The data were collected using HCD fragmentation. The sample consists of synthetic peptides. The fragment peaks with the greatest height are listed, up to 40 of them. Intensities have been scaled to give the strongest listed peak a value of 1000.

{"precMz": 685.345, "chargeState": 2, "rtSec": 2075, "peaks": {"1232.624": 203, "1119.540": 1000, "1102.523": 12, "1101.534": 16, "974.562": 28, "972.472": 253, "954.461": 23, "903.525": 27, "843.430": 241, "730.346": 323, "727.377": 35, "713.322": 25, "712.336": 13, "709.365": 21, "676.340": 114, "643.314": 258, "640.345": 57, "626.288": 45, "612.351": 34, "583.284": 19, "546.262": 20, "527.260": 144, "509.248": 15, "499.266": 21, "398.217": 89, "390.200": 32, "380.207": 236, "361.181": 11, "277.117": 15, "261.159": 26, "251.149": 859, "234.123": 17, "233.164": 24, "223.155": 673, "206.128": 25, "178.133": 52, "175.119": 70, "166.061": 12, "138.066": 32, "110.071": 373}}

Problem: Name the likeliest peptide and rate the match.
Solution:
- HLFEISPGGAGER (confidence 99%)

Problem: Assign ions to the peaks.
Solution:
mz,ion
110.071,imm(H)
175.119,y1
223.155,a2
233.164,LF-CO internal
251.149,b2
261.159,LF internal
277.117,FE internal
361.181,y3
380.207,b3-H2O
390.200,LFE internal
398.217,b3
499.266,a4
509.248,b4-H2O
527.260,b4
546.262,y6
612.351,a5
626.288,y7-NH3
640.345,b5
643.314,y7
676.340,precursor-H2O(2+)
709.365,b6-H2O
712.336,y8-H2O
713.322,y8-NH3
727.377,b6
730.346,y8
843.430,y9
954.461,y10-H2O
972.472,y10
1101.534,y11-H2O
1102.523,y11-NH3
1119.540,y11
1232.624,y12

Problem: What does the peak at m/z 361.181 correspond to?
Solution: Peak m/z 361.181 -> y3: the last 3 residues (GER), charge 1+.

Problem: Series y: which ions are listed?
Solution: y1, y3, y6, y7, y8, y9, y10, y11 and y12.

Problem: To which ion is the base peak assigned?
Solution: m/z 1119.540: y11, the last 11 residues (FEISPGGAGER), charge 1+.